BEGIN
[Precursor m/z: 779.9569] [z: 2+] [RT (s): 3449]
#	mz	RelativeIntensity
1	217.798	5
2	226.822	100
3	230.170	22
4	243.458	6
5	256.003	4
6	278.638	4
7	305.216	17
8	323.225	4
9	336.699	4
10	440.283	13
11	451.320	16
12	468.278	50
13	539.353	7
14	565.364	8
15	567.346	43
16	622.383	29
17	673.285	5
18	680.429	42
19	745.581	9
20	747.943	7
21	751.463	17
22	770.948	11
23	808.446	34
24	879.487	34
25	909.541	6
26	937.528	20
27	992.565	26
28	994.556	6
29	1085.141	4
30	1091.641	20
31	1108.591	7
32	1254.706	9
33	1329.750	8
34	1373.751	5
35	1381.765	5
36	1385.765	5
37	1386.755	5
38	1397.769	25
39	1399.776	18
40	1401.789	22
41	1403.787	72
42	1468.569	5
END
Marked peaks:
* 451.32 = y1
* 565.36 = y2
* 622.38 = y3
* 808.45 = y5
* 879.49 = y6
* 992.57 = y7
* 1091.64 = y8
* 468.28 = b1
* 567.35 = b2
* 680.43 = b3
* 751.46 = b4
* 937.53 = b6
* 994.56 = b7
* 1108.59 = b8
* 440.28 = a1
* 539.35 = a2
* 909.54 = a6
* 770.95 = precursor-18^2+
* 305.22 = intact tag
Hits:
#1 (+304.21)-YVLAGEGNK(+304.21) [99%]
Formula: C58[13C]14H117N13[15N]4O20 | Calculated mass: 1557.9012 Da | Mass error: -1.2 ppm | Intensity explained: 53% | Backbone bonds with an ion: 7 of 8 | Order not fixed by the main ion series: G5-E6

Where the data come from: Digestion was done with trypsin. Data acquired on Orbitrap Fusion Lumos.